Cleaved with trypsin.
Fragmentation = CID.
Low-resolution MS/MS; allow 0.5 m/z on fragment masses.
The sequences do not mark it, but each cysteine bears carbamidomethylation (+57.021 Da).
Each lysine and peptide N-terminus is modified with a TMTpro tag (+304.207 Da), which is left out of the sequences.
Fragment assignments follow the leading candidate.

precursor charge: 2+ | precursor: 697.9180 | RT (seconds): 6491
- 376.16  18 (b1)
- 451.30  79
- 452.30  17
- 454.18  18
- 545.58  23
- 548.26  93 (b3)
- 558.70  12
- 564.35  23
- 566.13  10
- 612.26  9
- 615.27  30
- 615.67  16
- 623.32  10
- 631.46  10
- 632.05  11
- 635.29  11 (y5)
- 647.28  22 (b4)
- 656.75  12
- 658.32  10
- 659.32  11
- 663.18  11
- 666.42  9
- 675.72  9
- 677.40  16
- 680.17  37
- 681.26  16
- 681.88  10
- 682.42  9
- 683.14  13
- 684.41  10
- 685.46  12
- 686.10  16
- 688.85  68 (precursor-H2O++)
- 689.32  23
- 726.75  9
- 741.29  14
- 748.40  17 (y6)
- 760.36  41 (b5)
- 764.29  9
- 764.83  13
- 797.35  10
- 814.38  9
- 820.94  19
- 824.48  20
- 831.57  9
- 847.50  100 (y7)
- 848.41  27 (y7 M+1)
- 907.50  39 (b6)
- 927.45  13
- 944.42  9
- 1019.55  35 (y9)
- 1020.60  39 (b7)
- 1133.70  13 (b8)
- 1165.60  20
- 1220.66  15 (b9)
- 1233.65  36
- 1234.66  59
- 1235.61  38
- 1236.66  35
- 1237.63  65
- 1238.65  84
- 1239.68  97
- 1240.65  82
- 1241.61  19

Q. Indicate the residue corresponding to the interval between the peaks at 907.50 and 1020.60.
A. Observed 113.10, residue mass 113.08, matched to leucine or isoleucine (L/I).

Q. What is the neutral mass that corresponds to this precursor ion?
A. (m/z − 1.00728) × 2 = 1393.821 Da.

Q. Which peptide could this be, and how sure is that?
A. AGDVIFLLSR
Chance of being right: 0.99
Alternative assignments: none

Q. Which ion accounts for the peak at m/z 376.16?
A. The m/z 376.16 peak is b1, meaning the first residue (A), charge 1+.

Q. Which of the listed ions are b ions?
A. b1, b3, b4, b5, b6, b7, b8 and b9.

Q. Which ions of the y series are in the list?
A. y5, y6, y7 and y9.

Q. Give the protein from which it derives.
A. Neutrophil cytosol factor 4 (NCF4, Q15080), residues 193 to 202.